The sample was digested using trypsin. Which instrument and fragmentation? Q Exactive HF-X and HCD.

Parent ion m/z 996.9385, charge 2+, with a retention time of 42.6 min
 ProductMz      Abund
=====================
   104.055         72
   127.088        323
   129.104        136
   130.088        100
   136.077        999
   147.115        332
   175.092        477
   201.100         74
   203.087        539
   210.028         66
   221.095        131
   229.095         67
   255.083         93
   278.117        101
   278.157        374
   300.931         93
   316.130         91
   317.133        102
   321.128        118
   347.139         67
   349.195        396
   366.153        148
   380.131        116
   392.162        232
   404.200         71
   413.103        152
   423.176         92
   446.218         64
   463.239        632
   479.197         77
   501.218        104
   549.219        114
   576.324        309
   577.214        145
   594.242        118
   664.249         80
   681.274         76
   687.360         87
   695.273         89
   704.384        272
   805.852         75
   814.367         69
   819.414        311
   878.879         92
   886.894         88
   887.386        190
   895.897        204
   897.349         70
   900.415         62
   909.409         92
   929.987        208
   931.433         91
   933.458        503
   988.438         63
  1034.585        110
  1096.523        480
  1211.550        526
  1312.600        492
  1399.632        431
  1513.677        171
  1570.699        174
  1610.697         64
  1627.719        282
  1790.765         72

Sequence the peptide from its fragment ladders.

The 2+ precursor at m/z 996.9385 corresponds to a neutral mass of 1991.862 Da.

y-ion ladder, read starting at the C-terminus, from H2O plus a proton (19.018):
y1 147.115: +128.097 = K
y2 278.157: +131.042 = M
y3 349.195: +71.038 = A
y4 463.239: +114.044 = N
y5 576.324: +113.085 = L/I
y6 704.384: +128.060 = Q
y7 819.414: +115.030 = D
y8 933.458: +114.044 = N
y9 1096.523: +163.065 = Y
y10 1211.550: +115.027 = D
y11 1312.600: +101.050 = T
y12 1399.632: +87.032 = S
y13 1513.677: +114.045 = N
y14 1570.699: +57.022 = G
y15 1627.719: +57.020 = G
The last y ion falls 365.15 short of MH+, which corresponds to a gap (residues unknown)

b series (read from the N-terminus; start 1.007, a proton):
b2 203.087: +202.080 = a mass that would fit A + M, or C + V, or T + T
b3 366.153: +163.066 = Y
b4 423.176: +57.023 = G
b6 594.242: +171.066 = a mass that would fit G + N
b7 681.274: +87.032 = S
b9 897.349: +216.075 = a mass that would fit C + L/I, or D + T, or E + S

That gives {202.080}YGGNSTDYNDQLNAMK; these steps do not settle the rest. Mass does not tell L from I, so L stands for either.

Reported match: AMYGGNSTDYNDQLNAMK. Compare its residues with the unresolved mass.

AM accounts for the 202.080 gap (calc. 202.078).
The whole peptide comes to 1991.835 Da, against 1991.862 measured.

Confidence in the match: near certain
Assignments: immonium Y 136.077, y4 463.239, b2 203.087, y10 1211.550, y8 933.458, y11 1312.600, y9 1096.523, a2 175.092, y12 1399.632, y3 349.195, y2 278.157, y1 147.115, y7 819.414, y5 576.324, y15 1627.719, y6 704.384, YGGN internal 392.162, y16²⁺ 895.897, y16-NH3²⁺ 887.386, y14 1570.699, y13 1513.677, b3 366.153, b6-NH3 577.214, y1-H2O 129.104, YG internal 221.095, b6 594.242, NAM internal 317.133, YN internal 278.117, y1-NH3 130.088, b4 423.176, GGNS internal 316.130, y16-H2O²⁺ 886.894, y6-NH3 687.360, b7-NH3 664.249, b7 681.274, y15-NH3²⁺ 805.852, immonium M 104.055, b9 897.349, y15²⁺ 814.367, GGN internal 229.095, y15-NH3 1610.697